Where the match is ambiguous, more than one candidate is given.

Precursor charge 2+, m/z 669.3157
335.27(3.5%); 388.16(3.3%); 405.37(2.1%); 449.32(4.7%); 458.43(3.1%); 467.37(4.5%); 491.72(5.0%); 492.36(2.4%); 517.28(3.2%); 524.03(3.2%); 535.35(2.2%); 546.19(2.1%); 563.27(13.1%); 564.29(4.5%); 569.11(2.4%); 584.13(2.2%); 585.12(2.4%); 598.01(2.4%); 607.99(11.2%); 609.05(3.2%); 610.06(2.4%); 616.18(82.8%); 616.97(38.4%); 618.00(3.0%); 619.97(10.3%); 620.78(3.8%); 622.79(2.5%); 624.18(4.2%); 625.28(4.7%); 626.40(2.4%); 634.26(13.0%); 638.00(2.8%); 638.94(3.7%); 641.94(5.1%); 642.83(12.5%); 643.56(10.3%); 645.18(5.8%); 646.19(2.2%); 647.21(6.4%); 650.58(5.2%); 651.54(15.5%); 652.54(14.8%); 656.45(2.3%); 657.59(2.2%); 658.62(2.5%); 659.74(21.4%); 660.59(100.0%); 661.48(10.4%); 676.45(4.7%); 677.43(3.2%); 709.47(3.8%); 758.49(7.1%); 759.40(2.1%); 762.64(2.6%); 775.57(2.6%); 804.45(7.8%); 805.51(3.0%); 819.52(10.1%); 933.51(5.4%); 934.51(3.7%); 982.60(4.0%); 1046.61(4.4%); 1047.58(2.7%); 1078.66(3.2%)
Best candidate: QYIEQLNNC(cam)R (99%)
Mods: carbamidomethylation on C9
Molecular formula: C55H88N18O19S
Monoisotopic mass: 1336.6194 Da
Precursor mass error: -1.9 ppm
Backbone bonds with an ion: 7 of 9
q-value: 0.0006
Protein match: Bridge-like lipid transfer protein family member 1 (Bltp1, A2AAE1)
Position in protein: 1045-1054
Measured neutral mass: 1336.617 Da
Stretches of unproven order: Q1-Y2, C9-R10
Assigned peaks: 335.27 = y2; 388.16 = b3-NH3; 405.37 = b3; 449.32 = y3; 517.28 = b4-NH3; 563.27 = y4; 564.29 = y4 13C; 660.59 = prec-H2O++; 676.45 = y5; 758.49 = b6-NH3; 759.40 = b6-NH3 13C; 775.57 = b6; 804.45 = y6; 805.51 = y6 13C; 933.51 = y7; 934.51 = y7 13C; 1046.61 = y8; 1047.58 = y8 13C

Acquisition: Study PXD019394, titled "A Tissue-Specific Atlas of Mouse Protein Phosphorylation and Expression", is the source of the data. The specimen is from Mus musculus. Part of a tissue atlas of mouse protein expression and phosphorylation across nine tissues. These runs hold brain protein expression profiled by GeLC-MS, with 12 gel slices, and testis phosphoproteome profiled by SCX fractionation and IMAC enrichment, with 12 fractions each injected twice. Sample details: run type: fraction series; material: brain; extract: whole proteome, in-gel tryptic digest; fraction: 1. Cleavage enzyme: trypsin. Peptides were fragmented with CID and the spectra were recorded on LTQ Orbitrap. Fragment tolerance: 0.5 m/z.